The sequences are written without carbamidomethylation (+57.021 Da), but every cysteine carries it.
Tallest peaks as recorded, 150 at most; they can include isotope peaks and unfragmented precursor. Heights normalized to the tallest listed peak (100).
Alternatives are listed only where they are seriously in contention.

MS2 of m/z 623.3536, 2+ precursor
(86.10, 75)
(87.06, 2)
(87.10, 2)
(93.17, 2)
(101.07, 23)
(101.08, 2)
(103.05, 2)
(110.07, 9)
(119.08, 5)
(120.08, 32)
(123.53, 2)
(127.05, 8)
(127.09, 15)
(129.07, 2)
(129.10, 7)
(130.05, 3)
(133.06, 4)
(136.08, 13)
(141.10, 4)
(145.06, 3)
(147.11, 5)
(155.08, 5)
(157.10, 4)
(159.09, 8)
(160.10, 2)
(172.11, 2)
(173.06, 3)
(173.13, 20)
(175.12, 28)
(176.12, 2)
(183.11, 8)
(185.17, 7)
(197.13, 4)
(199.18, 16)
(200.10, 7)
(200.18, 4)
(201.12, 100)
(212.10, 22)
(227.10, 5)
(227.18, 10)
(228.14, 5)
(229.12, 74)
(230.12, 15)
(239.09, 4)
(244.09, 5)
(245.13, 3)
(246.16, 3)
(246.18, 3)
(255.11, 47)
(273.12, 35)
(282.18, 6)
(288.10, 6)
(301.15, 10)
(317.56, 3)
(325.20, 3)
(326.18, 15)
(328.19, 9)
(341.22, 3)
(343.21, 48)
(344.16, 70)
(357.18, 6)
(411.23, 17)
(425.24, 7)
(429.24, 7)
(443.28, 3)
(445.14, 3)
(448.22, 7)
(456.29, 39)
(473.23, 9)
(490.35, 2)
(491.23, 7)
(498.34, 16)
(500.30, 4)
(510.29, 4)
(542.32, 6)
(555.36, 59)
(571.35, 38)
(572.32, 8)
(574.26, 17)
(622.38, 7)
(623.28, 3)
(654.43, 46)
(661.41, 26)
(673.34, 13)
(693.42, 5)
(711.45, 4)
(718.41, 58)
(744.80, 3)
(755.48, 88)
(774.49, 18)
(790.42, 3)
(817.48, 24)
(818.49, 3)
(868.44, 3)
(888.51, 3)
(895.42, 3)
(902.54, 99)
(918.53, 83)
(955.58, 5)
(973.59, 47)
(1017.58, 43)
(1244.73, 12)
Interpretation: [+43.0058]-TQAFTVVIPAR, highly likely, 90%
Mods: carbamylation on the N-terminus
Intensity explained: 55%
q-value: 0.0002
Organism: Pseudomonas aeruginosa
Neutral mass: 1244.693 Da
Matched peaks:
86.10  Imm-L/I
87.10  Imm-L/I isotope
101.07  Imm-Q
120.08  Imm-F
145.06  b1
172.11  internal-QA-CO
173.13  internal-TV-CO
175.12  y1
176.12  y1 isotope
183.11  internal-TV-H2O
200.10  internal-QA
201.12  internal-TV
245.13  a2
246.16  y2
255.11  b2-H2O
273.12  b2
282.18  internal-IPA
325.20  y3-H2O
343.21  y3
344.16  b3
448.22  internal-QAFT
456.29  y4
491.23  b4
542.32  y10-H2O^2
555.36  y5
574.26  b5-H2O
654.43  y6
673.34  b6-H2O
755.48  y7
902.54  y8
973.59  y9

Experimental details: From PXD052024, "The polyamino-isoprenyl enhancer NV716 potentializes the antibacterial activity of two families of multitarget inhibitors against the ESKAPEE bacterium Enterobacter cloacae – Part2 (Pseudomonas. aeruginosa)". Derived from Pseudomonas aeruginosa BWHPSA046. Conditions of this sample: strain: PAO1; material: total cell lysate; extract: streptavidin enrichment of desthiobiotin-clicked proteins. The digestion used trypsin. Source instrument: Q Exactive Plus. These are deconvoluted peaks, so an ion of higher charge, the precursor included, can appear at its 1+ m/z.